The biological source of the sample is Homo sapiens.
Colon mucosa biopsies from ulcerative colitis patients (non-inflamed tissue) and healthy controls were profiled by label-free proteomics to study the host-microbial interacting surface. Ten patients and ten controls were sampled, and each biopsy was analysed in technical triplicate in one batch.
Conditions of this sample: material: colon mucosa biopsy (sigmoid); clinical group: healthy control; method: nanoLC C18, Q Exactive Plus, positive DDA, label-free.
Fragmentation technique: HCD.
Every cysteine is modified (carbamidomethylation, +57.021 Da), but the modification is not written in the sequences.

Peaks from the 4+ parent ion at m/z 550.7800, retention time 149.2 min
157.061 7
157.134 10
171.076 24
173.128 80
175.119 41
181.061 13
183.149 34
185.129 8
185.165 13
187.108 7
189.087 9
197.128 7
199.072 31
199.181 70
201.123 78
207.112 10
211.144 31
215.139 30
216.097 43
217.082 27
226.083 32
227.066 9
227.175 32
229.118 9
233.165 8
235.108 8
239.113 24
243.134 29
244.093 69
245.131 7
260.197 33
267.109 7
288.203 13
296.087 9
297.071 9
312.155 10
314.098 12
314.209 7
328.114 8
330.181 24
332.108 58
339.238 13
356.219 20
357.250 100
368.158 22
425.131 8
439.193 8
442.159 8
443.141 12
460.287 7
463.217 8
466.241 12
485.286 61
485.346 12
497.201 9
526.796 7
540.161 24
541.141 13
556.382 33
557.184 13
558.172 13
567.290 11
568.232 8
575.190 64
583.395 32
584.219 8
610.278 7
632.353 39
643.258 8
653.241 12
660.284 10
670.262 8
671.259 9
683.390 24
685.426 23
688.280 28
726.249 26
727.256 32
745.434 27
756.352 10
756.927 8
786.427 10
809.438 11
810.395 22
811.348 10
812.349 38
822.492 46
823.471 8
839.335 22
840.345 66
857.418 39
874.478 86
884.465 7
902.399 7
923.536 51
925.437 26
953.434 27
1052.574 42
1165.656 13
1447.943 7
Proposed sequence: NESEDLFSLIETHEAKPLK [0.90]
Molecular formula: C97H154N24O34; Mass error: -6.8 ppm; Cleavages seen: 13 of 18; From protein: Golgi reassembly-stacking protein 2 (GORASP2, Q9H8Y8); Location: 144-162; Order taken from the database: N1-E2, S3-D5, S8-L9, L18-K19
Peak identities: 216.097 (a2) | 226.083 (b2-H2O) | 227.066 (b2-NH3) | 244.093 (b2) | 260.197 (y2) | 314.098 (b3-NH3) | 314.209 (internal SLI) | 332.108 (internal SED) | 339.238 (y3-H2O) | 356.219 (internal LIE) | 357.250 (y3) | 368.158 (internal ETH) | 439.193 (internal THEA) | 442.159 (b4-H2O) | 443.141 (b4-NH3) | 463.217 (internal DLFS) | 466.241 (internal HEAK) | 485.346 (y4) | 497.201 (internal ETHE) | 526.796 (y9^2+) | 556.382 (y5) | 557.184 (b5-H2O) | 558.172 (b5-NH3) | 575.190 (b5) | 660.284 (a6) | 670.262 (b6-H2O) | 671.259 (b6-NH3) | 683.390 (y12^2+) | 685.426 (y6) | 688.280 (b6) | 756.927 (y13^2+) | 822.492 (y7) | 923.536 (y8) | 1052.574 (y9) | 1165.656 (y10)